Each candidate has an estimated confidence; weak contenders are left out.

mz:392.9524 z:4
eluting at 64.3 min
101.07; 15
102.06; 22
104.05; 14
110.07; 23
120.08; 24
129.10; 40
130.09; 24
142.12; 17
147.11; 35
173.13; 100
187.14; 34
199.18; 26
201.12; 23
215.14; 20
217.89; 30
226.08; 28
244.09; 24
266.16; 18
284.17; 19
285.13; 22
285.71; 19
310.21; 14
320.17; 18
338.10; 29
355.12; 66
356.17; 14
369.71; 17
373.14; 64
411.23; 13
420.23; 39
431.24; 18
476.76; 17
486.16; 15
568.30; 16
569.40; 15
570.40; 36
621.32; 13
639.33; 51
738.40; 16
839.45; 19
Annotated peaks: 102.06 -> a1; 104.05 -> immonium M; 110.07 -> immonium H; 120.08 -> immonium F; 129.10 -> y1-H2O; 130.09 -> y1-NH3; 147.11 -> y1; 173.13 -> int(TV-CO); 187.14 -> int(IT-CO); 201.12 -> int(TV); 215.14 -> int(IT); 226.08 -> b2-H2O; 244.09 -> b2; 266.16 -> y2-H2O; 284.17 -> y2; 285.13 -> int(HF); 320.17 -> y5²⁺; 355.12 -> b3-H2O; 356.17 -> int(AHF); 369.71 -> y6²⁺; 373.14 -> b3; 411.23 -> y7-H2O²⁺; 420.23 -> y7²⁺; 431.24 -> y3; 486.16 -> b4-H2O; 568.30 -> y4; 639.33 -> y5; 738.40 -> y6; 839.45 -> y7
First choice: ENEMLITVAHFHK 99%
PTMs: none; Formula: C70H109N19O20S; Monoisotopic mass: 1567.7817 Da; Precursor error: -0.8 ppm; Intensity explained: 78%; Backbone bonds with an ion: 9 of 12; Taxon: Mus musculus; Stretches of unproven order: E1-N2, M4-I6

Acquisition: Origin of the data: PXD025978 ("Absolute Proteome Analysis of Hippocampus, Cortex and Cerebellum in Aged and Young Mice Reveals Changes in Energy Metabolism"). The sample was sourced from Mus musculus. For digestion, trypsin was used. Instrument and fragmentation method: Q Exactive HF, HCD.